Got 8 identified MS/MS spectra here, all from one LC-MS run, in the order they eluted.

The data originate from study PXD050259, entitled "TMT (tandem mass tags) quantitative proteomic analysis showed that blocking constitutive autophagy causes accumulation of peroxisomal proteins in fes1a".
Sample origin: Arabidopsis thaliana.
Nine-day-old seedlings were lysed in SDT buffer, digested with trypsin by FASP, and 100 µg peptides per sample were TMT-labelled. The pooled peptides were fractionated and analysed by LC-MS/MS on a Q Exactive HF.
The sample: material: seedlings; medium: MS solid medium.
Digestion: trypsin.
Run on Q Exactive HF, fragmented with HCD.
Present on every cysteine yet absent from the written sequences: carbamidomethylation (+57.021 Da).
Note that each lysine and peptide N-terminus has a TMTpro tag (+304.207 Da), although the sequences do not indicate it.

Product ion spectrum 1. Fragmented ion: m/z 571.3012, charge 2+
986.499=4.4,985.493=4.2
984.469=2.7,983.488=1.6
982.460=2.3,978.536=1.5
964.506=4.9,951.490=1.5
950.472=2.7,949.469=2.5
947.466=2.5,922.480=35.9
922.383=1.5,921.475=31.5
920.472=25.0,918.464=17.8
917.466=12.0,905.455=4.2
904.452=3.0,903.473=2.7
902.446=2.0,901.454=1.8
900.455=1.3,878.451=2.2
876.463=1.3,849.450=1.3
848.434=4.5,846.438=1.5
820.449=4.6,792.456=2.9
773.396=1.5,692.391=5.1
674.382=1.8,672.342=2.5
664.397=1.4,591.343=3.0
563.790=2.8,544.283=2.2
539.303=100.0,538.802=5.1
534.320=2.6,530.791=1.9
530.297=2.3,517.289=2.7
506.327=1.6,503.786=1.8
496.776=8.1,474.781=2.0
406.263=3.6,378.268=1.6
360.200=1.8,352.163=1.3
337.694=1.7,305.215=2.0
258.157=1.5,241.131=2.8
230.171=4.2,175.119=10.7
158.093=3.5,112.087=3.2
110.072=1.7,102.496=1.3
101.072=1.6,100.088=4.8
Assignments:
  101.072 immonium Q
  112.087 immonium R-NH3
  158.093 y1-NH3
  175.119 y1
  258.157 y2-CH4SO
  305.215 whole tag
  378.268 a1
  406.263 b1
  506.327 a2
  534.320 b2
  539.303 prec-CH4SO(2+)
  544.283 y5-CH4SO
  591.343 b3
  664.397 a4
  672.342 y6-CH4SO
  674.382 b4-H2O
  692.391 b4
  792.456 a5
  820.449 b5
  949.469 b6-H2O
  950.472 b6-H2O+i
Candidates:
1) TQGTQM(ox)R | fairly confident
Matched intensity: 42%
Backbone bonds with an ion: 6 of 6
Precursor neutral mass: 1140.588 Da

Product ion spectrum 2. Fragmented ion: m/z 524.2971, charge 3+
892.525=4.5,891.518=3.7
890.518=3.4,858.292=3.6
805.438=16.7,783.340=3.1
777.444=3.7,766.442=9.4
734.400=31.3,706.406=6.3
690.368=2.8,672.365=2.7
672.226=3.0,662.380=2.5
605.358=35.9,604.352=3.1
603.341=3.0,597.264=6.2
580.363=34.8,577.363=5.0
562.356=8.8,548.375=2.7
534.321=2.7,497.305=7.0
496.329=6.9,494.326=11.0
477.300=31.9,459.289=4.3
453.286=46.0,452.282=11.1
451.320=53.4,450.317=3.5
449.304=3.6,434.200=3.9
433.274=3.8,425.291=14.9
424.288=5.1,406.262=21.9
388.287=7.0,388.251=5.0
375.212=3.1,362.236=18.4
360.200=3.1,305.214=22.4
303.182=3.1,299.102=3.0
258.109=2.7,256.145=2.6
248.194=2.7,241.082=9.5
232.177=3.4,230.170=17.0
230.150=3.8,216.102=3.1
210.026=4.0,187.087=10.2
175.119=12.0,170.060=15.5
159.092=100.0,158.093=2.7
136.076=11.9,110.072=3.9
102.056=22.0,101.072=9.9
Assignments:
  101.072 immonium Q
  102.056 immonium E
  159.092 immonium W
  258.109 QE internal
  305.214 whole tag
  375.212 y3-NH3(2+)
  406.262 b1
  449.304 a2
  451.320 y1
  459.289 b2-H2O
  477.300 b2
  562.356 y2-H2O
  577.363 a3
  580.363 y2
  605.358 b3
  706.406 a4
  734.400 b4
  766.442 y3
  777.444 a5
  805.438 b5
Candidates:
1) TAQEAWEK | confident
Matched intensity: 59%
Backbone bonds with an ion: 7 of 7
Organism: Arabidopsis thaliana
Precursor neutral mass: 1569.869 Da

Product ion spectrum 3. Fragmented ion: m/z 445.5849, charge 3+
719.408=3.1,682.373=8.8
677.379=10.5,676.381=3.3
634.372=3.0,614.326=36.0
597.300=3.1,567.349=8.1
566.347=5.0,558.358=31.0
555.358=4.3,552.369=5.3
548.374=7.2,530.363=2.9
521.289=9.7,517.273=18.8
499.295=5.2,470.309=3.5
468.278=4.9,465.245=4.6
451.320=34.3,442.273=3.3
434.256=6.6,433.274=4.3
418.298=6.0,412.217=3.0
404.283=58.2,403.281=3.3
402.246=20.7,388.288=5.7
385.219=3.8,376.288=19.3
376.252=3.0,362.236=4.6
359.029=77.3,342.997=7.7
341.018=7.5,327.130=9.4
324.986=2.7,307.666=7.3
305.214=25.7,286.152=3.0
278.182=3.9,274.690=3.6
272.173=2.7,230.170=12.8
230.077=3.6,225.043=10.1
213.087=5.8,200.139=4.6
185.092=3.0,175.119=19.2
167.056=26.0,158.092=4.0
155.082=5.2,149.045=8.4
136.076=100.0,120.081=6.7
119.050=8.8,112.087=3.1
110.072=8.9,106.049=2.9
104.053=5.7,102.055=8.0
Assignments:
  112.087 immonium R-NH3
  136.076 immonium Y
  155.082 PG internal
  158.092 y1-NH3
  175.119 y1
  185.092 PD-CO internal
  213.087 PD internal
  230.077 DN internal
  305.214 whole tag
  307.666 y5(2+)
  327.130 PDN internal
  376.288 a1
  385.219 y3-NH3
  402.246 y3
  404.283 b1
  517.273 y4
  530.363 a3
  558.358 b3
  597.300 y5-NH3
  614.326 y5
Candidates:
1) VPGYPDNIR | confident
Matched intensity: 51%
Backbone bonds with an ion: 6 of 8
Precursor neutral mass: 1333.733 Da

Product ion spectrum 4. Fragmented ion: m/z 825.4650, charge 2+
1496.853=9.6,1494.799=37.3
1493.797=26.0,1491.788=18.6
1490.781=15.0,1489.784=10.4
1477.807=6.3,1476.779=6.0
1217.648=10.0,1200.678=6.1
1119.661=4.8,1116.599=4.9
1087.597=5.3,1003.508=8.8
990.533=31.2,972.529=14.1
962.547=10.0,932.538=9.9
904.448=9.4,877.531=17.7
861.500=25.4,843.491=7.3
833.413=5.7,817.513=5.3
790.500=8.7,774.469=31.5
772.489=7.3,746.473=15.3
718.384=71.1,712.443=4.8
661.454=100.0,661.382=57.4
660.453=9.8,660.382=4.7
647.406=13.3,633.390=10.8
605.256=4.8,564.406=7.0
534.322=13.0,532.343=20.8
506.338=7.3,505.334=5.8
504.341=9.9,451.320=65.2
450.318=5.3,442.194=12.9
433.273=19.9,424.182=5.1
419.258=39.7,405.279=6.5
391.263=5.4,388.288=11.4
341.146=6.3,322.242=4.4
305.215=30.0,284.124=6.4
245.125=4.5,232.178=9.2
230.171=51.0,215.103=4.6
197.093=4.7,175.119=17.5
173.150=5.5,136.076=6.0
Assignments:
  175.119 y1
  245.125 y2-NH3
  305.215 whole tag
  405.279 a1
  433.273 b1
  534.322 b2
  647.406 b3
  718.384 y7
  746.473 b4
  817.513 b5
  833.413 y8
  904.448 y9
  932.538 b6
  1003.508 y10
  1116.599 y11
  1217.648 y12
Candidates:
1) QTIVADASNALSR | confident
Matched intensity: 24%
Backbone bonds with an ion: 7 of 12
Organism: Arabidopsis thaliana
Precursor neutral mass: 1648.915 Da
Probable co-eluting peptide: NLELSEPIK [z=2] - y1 451.320, b2 532.343, y2 564.406, b3 661.382, y3 661.454, b4 774.469, y4 790.500, b5 861.500, y5 877.531, b7 1087.597, y7 1119.661, b8 1200.678

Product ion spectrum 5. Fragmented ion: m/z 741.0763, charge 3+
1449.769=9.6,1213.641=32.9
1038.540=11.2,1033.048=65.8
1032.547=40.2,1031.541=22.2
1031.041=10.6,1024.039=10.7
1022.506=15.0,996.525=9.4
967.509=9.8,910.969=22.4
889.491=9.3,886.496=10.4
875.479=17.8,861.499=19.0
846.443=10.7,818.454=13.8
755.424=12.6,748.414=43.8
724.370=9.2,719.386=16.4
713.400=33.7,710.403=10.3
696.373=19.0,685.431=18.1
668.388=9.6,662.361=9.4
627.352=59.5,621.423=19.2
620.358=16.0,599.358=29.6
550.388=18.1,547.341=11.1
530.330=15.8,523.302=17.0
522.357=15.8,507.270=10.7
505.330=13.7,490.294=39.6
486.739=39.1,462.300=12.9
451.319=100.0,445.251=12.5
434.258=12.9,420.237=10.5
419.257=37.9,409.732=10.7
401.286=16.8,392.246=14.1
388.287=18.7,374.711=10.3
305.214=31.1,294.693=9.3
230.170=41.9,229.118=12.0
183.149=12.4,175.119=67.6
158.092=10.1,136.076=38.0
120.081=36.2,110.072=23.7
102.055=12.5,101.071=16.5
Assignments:
  101.071 immonium Q
  102.055 immonium E
  136.076 immonium Y
  158.092 y1-NH3
  175.119 y1
  305.214 whole tag
  392.246 b1
  401.286 y3
  505.330 b2
  530.330 y4
  668.388 b3
  755.424 b4
  846.443 b12(2+)
  886.496 y7
  910.969 b13(2+)
  967.509 b14(2+)
  1213.641 y10
  1449.769 y12-NH3
Candidates:
1) SIYSPRPTEQVEELLR | confident
Matched intensity: 25%
Backbone bonds with an ion: 10 of 15
Precursor neutral mass: 2220.207 Da

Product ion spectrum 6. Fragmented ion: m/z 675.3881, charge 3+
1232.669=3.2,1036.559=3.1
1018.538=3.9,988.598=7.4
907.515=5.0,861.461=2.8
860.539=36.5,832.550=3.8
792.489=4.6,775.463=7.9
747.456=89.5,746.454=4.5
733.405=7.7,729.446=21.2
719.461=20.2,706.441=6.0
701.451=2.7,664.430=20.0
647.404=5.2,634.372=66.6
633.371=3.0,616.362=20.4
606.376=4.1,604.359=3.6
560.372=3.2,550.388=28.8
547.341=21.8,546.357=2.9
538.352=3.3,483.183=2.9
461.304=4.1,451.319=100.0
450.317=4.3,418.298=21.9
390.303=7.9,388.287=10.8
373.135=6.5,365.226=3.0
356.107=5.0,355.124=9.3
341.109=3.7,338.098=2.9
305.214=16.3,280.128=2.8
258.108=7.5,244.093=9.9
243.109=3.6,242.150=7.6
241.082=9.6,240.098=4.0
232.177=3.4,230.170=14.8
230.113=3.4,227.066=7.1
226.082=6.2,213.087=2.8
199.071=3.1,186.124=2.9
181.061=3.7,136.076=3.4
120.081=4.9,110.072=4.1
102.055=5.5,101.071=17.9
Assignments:
  101.071 immonium Q
  102.055 immonium E
  230.113 QE-CO internal
  240.098 QE-H2O internal
  242.150 IQ internal
  243.109 QN internal
  244.093 DQ internal
  258.108 QE internal
  305.214 whole tag
  355.124 QED-H2O internal
  373.135 QED internal
  390.303 a1
  418.298 b1
  451.319 y1
  547.341 b2
  550.388 y2
  606.376 a3
  616.362 b3-H2O
  634.372 b3
  647.404 y3-NH3
  664.430 y3
  719.461 a4
  729.446 b4-H2O
  747.456 b4
  775.463 y4-NH3
  792.489 y4
  832.550 a5
  860.539 b5
  907.515 y5
  988.598 b6
  1018.538 y6-H2O
  1036.559 y6
  1232.669 b8
Candidates:
1) IESLIQEDQNVK | confident
Matched intensity: 80%
Backbone bonds with an ion: 11 of 11
Precursor neutral mass: 2023.142 Da

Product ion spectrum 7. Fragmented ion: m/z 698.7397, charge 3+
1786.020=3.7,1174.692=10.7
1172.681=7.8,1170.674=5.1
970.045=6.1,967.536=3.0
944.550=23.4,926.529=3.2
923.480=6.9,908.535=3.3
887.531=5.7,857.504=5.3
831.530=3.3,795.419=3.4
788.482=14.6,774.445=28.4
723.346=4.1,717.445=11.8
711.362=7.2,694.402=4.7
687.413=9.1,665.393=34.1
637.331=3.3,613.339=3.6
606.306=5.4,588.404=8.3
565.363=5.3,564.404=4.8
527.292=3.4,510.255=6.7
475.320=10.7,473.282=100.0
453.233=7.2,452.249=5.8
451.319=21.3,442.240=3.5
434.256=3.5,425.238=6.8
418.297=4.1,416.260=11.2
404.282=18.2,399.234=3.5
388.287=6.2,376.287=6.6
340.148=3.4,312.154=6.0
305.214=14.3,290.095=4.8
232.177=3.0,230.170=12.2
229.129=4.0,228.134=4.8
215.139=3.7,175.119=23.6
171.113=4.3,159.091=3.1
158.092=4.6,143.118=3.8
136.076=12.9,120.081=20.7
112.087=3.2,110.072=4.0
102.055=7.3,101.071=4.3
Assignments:
  102.055 immonium E
  112.087 immonium R-NH3
  158.092 y1-NH3
  175.119 y1
  305.214 whole tag
  399.234 y4-NH3
  416.260 y4
  434.256 b1
  606.306 b3
  887.531 b11-H2O(2+)
Candidates:
1) EGDIEAVLKDIAGR | fairly confident
Matched intensity: 14%
Backbone bonds with an ion: 4 of 13
Organism: Arabidopsis thaliana
Precursor neutral mass: 2093.197 Da

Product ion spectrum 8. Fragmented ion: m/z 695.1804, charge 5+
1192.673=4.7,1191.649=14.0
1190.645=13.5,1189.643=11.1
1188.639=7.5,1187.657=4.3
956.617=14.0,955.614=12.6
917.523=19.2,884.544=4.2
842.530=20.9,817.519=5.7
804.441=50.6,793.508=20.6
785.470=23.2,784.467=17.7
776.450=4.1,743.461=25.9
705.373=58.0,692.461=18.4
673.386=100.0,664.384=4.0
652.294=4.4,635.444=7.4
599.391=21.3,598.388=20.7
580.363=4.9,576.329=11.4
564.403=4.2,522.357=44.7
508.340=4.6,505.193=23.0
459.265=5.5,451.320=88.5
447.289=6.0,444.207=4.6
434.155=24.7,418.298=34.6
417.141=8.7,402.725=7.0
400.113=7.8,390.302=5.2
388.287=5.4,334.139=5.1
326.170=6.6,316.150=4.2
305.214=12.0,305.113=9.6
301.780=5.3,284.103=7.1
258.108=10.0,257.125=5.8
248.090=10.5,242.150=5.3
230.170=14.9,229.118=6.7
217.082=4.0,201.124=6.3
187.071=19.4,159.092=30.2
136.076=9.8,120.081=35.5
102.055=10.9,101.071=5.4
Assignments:
  101.071 immonium Q
  102.055 immonium E
  120.081 immonium F
  242.150 GLA internal
  305.214 whole tag
  316.150 SEV internal
  334.139 FGE internal
  444.207 SDLQ internal
  447.289 b2
  451.320 y1
  522.357 y2
  576.329 b3
  635.444 y3
  692.461 y4
  705.373 b4
  776.450 a5
  793.508 y5
  804.441 b5
  917.523 b6
Candidates:
1) AAEEVIFGESEVTTGAVSDLQQITGLAK | fairly confident
Matched intensity: 40%
Backbone bonds with an ion: 10 of 27
Precursor neutral mass: 3470.866 Da